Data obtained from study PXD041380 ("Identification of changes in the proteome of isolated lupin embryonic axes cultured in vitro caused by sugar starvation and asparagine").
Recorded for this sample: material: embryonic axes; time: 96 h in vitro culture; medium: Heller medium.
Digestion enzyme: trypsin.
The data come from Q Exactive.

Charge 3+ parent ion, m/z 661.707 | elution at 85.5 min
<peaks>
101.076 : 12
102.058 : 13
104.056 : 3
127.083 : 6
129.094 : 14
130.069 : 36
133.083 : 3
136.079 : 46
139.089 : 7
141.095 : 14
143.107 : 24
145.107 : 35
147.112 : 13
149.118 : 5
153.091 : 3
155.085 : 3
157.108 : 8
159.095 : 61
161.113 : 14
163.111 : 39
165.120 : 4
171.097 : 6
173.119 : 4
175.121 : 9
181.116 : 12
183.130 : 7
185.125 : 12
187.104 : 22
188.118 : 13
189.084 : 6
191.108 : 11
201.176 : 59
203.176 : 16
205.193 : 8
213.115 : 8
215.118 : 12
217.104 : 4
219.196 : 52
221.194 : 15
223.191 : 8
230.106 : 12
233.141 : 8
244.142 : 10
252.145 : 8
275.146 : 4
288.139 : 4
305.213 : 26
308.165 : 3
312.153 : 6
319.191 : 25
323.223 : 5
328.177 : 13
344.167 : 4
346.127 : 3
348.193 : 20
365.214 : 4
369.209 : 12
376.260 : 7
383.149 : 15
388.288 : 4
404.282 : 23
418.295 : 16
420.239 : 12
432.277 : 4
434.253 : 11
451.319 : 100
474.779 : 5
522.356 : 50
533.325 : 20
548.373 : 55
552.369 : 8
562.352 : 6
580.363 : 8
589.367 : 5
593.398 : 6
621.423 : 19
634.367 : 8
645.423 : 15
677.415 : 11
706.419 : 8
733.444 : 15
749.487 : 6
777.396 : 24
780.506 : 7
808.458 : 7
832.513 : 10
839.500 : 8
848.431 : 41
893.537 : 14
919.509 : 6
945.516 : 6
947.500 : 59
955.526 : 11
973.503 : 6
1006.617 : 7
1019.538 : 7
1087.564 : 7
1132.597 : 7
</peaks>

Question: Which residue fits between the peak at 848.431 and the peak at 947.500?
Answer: Gap of 99.069 observed, consistent with residue mass 99.068 for valine (V).

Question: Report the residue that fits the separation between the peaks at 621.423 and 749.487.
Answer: Between the peaks lies a gap of 128.064, matching glutamine (Q), for which the residue mass is 128.059.

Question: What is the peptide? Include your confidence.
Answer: (itraq8)-VEEDAVWTQVAK(itraq8) [0.99]

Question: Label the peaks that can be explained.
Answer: 451.319 y(1), 159.095 imm(W), 947.500 b(6), 522.356 y(2), 848.431 b(5), 305.213 cleaved tag, 777.396 b(4), 404.282 b(1), 533.325 b(2), 621.423 y(3), 832.513 y(5)-H2O, 634.367 a(3), 919.509 a(6), 749.487 y(4)

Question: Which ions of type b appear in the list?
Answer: b1, b2, b4, b5 and b6.